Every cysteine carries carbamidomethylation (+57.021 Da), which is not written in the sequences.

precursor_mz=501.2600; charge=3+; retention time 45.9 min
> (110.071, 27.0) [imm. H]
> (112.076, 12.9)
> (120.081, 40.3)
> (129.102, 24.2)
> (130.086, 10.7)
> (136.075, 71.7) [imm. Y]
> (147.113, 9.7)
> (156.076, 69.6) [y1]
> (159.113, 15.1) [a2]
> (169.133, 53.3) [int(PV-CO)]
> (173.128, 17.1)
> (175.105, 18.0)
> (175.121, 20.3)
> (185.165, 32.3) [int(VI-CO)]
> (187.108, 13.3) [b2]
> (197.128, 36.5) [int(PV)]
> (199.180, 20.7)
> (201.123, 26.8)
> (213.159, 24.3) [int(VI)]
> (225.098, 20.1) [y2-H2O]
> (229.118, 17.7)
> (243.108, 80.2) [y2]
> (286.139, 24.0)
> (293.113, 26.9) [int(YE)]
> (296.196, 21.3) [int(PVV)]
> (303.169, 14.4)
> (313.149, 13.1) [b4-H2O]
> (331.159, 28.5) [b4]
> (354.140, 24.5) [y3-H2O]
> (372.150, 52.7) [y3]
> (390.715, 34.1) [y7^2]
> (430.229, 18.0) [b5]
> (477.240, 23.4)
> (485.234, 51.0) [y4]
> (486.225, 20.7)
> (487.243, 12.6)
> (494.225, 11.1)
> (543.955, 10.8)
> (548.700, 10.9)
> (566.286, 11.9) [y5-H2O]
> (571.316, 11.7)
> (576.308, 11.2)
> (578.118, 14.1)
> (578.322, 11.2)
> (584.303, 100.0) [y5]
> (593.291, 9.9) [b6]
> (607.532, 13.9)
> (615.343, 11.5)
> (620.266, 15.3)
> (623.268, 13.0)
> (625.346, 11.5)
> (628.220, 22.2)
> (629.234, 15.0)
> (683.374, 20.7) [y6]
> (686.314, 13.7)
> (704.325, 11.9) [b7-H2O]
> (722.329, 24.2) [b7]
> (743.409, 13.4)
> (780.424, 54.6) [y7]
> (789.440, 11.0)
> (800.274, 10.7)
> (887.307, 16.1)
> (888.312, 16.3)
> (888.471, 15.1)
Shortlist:
#1 VSSGVYEPVVIESH (0.90)
Modifications: none
Elemental formula: C67H104N16O23
Error: +8.1 ppm
Protein match: Early estrogen-induced gene 1 protein (EEIG1, Q5T9C2)
Species: Homo sapiens
Order not fixed by the main ion series: V1-S2, S3-G4

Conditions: The biological material was derived from Homo sapiens. Fragmentation by HCD.